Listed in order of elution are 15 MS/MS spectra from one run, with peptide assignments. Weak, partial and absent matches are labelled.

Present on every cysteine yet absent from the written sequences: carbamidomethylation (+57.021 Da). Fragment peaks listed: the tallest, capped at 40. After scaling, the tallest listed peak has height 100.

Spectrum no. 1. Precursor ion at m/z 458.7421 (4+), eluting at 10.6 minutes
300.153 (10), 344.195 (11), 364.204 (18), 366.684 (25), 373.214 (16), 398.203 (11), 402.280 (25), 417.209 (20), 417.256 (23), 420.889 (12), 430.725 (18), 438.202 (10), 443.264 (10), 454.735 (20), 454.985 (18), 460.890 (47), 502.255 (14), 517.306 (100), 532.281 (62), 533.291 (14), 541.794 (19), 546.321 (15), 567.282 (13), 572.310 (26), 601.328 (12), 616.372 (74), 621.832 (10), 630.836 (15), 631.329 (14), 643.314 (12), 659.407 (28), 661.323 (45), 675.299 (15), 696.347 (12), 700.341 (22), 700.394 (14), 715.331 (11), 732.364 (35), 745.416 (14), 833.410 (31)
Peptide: no reliable match

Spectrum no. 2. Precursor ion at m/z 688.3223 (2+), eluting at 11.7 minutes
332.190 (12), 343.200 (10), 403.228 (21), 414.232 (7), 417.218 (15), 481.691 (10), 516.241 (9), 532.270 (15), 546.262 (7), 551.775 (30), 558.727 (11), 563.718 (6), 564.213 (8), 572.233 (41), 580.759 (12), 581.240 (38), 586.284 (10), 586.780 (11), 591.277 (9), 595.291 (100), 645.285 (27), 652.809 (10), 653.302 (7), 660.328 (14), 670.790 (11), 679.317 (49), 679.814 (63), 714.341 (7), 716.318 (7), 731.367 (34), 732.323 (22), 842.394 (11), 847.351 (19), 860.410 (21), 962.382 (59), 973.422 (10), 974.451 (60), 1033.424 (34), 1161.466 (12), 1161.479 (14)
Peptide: no confident match

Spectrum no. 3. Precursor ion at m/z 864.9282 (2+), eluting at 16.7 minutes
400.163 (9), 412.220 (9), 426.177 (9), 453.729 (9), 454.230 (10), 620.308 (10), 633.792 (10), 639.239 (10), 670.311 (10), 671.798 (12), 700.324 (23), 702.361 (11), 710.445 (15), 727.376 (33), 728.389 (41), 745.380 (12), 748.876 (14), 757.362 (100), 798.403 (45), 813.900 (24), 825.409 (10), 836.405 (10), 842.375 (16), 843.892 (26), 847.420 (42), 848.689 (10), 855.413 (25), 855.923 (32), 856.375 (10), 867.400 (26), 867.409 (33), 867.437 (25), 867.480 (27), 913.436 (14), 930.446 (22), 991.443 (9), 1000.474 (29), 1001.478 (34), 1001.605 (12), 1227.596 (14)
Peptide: none found
A peptide near this m/z would explain some peaks: TIGGTANLSDAPPRDDK (2+, m/z 864.43): 727.376 (y6) | 728.389 (b8) | 913.436 (y8) | 930.446 (b10) | 1000.474 (y9) | 1227.596 (y11)

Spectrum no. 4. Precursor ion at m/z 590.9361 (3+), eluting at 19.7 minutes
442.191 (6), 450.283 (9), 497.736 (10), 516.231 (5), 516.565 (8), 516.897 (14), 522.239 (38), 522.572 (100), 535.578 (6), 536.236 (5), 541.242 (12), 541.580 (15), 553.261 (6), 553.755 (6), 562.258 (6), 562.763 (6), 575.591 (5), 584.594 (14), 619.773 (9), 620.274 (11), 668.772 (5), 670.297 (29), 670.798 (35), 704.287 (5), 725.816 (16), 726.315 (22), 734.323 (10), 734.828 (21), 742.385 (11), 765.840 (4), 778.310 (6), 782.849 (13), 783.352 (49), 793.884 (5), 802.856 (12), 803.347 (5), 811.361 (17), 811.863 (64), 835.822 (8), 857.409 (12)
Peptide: unknown

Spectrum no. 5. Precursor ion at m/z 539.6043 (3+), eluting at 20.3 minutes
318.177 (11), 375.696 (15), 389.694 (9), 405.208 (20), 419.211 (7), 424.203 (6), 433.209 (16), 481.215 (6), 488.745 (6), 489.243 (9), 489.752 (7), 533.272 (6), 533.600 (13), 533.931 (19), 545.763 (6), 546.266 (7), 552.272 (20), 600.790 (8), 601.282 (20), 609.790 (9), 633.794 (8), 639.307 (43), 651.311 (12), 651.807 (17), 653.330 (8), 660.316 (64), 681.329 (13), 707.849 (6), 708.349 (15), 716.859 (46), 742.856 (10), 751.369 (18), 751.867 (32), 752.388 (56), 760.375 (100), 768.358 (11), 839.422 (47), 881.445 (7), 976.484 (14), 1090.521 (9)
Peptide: no confident match

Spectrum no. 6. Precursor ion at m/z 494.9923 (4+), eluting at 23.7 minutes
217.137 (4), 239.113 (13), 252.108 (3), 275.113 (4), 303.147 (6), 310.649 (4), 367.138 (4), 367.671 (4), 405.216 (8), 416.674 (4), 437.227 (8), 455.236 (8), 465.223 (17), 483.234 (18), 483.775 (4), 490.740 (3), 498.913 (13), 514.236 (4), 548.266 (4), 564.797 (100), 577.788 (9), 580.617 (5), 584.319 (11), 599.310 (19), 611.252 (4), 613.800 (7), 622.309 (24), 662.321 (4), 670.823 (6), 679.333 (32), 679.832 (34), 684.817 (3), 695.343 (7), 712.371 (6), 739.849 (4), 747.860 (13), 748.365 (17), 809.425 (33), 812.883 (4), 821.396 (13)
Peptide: none found

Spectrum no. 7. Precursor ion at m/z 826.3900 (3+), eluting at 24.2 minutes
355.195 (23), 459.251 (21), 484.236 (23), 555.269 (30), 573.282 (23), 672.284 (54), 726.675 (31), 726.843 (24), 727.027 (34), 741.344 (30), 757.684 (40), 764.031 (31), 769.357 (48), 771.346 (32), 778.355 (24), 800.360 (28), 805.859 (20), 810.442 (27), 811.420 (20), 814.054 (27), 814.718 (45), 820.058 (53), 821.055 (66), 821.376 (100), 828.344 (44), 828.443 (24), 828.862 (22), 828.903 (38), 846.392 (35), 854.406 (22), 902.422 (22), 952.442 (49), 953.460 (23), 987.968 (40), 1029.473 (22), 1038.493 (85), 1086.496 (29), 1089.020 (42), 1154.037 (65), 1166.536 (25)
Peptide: no peptide assigned

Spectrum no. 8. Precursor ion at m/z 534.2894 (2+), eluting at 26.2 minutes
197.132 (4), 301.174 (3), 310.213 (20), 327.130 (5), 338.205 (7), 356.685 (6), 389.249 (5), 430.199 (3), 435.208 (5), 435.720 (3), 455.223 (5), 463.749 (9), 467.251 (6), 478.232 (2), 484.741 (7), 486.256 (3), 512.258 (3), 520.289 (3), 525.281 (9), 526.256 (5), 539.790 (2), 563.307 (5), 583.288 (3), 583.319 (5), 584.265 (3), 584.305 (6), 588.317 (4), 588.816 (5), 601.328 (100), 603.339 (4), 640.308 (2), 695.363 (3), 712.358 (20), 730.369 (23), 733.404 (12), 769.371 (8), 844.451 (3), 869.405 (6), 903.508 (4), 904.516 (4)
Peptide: not identified

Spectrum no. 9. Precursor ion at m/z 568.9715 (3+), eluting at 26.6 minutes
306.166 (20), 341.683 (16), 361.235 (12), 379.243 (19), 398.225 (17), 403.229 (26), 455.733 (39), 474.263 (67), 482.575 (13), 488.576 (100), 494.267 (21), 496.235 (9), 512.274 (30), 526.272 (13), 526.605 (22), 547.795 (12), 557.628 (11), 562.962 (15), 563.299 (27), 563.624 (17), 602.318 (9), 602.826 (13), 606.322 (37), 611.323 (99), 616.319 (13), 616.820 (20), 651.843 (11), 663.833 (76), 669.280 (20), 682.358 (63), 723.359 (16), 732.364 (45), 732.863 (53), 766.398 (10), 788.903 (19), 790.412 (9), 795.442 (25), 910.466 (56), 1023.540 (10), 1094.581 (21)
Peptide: no reliable match

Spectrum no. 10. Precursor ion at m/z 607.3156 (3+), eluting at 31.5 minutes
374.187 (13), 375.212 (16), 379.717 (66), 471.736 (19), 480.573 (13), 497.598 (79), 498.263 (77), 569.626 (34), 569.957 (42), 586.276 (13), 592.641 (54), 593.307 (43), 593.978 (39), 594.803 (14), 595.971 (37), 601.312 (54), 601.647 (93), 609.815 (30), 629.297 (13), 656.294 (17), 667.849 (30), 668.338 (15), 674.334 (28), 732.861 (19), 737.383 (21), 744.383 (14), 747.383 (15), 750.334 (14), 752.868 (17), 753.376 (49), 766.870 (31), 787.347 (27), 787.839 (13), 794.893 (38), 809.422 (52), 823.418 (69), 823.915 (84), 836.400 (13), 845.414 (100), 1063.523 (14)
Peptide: unknown

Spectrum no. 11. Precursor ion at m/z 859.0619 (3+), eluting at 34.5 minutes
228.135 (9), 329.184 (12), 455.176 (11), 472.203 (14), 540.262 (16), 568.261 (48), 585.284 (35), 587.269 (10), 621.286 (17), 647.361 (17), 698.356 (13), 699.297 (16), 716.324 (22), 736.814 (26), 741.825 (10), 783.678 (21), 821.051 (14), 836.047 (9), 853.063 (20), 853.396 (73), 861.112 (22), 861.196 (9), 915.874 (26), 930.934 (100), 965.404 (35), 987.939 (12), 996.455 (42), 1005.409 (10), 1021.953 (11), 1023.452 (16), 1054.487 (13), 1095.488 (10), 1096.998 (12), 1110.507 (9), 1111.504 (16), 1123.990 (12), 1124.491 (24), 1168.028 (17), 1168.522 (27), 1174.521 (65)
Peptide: no reliable match

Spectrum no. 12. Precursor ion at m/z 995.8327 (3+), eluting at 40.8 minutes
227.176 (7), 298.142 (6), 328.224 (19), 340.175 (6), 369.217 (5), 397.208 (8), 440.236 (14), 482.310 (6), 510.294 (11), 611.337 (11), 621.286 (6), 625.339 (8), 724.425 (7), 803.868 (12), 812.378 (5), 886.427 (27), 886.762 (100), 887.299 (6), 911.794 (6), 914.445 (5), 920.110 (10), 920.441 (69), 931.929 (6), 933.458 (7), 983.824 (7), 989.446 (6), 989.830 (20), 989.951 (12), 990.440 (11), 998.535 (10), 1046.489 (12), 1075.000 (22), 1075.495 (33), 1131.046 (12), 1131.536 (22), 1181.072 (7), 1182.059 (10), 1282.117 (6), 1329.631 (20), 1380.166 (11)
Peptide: no reliable match

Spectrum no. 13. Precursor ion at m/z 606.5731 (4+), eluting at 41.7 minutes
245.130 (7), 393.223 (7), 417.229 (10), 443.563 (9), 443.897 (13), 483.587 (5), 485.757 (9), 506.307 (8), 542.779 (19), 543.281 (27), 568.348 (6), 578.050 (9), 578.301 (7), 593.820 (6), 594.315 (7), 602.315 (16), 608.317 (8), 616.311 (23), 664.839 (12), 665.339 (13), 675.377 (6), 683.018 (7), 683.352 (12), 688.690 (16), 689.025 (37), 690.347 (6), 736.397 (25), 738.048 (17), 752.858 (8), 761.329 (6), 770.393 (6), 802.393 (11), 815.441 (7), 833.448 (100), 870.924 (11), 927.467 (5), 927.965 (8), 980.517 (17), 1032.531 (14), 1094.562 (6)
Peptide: not identified
A peptide near this m/z would explain some peaks: IPFPLLHVDTGHNFPETIAFR (4+, m/z 606.07): 393.223 (y3) | 506.307 (y4) | 568.348 (b5) | 736.397 (y6) | 833.448 (y7) | 980.517 (y8) | 1094.562 (y9)

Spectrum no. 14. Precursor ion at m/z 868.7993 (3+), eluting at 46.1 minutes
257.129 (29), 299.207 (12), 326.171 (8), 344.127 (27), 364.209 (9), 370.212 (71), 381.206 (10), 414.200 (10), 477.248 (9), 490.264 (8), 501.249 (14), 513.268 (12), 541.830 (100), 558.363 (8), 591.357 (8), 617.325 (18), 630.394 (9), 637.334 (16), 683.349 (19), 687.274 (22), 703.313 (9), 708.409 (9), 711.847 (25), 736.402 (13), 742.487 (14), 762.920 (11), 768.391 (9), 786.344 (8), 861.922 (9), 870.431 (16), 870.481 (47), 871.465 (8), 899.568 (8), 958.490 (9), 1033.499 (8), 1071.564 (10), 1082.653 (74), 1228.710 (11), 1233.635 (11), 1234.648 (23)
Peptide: not identified
A peptide near this m/z would explain some peaks: GVGIYFVTQNPMDVPSGVLAQLGLK (3+, m/z 868.47): 490.264 (b5) | 558.363 (y5) | 637.334 (b6) | 736.402 (b7) | 742.487 (y7) | 1082.653 (y11)

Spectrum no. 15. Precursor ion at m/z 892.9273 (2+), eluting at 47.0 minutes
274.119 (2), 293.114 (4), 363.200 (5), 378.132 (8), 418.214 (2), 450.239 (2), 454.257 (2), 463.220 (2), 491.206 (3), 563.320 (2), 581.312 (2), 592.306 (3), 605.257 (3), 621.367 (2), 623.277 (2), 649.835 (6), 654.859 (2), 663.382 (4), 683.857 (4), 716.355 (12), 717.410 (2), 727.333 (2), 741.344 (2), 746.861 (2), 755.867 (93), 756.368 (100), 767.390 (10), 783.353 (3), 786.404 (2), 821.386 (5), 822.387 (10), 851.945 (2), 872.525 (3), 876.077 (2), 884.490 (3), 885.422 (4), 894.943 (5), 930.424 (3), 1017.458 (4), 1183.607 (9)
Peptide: no confident match

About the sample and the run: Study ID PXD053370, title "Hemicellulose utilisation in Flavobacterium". Sample organism: Flavobacterium sp. F52. Conditions of this sample: strain: DSM2064 (UW101); material: whole cells; medium: minimal A medium with xyloglucan. Cleavage enzyme: trypsin. Data acquired on Orbitrap Fusion.